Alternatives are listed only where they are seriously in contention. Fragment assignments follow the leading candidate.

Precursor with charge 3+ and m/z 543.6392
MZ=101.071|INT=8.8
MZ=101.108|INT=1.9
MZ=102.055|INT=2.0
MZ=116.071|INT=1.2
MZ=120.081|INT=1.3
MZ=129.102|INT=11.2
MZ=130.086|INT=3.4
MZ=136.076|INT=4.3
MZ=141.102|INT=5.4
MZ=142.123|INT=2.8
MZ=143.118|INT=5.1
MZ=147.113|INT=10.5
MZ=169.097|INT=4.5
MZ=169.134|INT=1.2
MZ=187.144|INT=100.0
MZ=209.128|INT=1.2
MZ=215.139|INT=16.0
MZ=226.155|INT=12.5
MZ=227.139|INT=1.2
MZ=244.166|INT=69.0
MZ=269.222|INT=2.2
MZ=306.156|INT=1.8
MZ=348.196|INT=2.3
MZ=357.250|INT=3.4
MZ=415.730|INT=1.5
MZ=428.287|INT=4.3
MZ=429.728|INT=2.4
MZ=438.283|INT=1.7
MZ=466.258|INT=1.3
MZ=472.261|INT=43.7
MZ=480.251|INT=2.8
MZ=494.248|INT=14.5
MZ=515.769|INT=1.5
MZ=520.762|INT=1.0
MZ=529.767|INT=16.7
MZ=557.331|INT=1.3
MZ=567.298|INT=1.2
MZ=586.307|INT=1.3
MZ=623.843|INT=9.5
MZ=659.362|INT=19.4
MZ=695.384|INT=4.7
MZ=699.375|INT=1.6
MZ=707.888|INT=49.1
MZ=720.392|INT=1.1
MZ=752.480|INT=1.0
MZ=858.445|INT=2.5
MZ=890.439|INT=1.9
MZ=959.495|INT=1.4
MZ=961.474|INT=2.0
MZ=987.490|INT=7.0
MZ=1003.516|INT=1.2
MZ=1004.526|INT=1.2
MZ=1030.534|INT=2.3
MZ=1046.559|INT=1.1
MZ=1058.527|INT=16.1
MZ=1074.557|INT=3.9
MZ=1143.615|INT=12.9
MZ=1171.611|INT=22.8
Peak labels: 147.113 [y1] | 244.166 [y2] | 357.250 [y3] | 428.287 [y4] | 557.331 [y5] | 720.392 [y6] | 567.298 [y10^2] | 623.843 [y11^2] | 659.362 [y12^2] | 707.888 [y13^2] | 472.261 [y13^3] | 215.139 [b2] | 129.102 [y1-H2O] | 130.086 [y1-NH3] | 226.155 [y2-H2O] | 227.139 [y2-NH3] | 699.375 [y13-NH3^2] | 187.144 [a2] | 141.102 [PA-CO internal] | 169.097 [PA internal] | 438.283 [PAIR internal] | 101.108 [Imm-K] | 102.055 [Imm-E] | 136.076 [Imm-Y]
Potential peptides:
#1 TLPAIRAGEYEALPK (confidence 0.99)
Modifications: none
Chemical formula: C74H121N19O22
Theoretical neutral mass: 1627.8934 Da
Share of listed intensity explained: 71%
Bond coverage: 10 of 14
Taxon: Homo sapiens
Order not fixed by the main ion series: T1-L2, R6-E9

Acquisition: Sample origin: Homo sapiens. The sample was digested using trypsin. Fragmentation technique: HCD.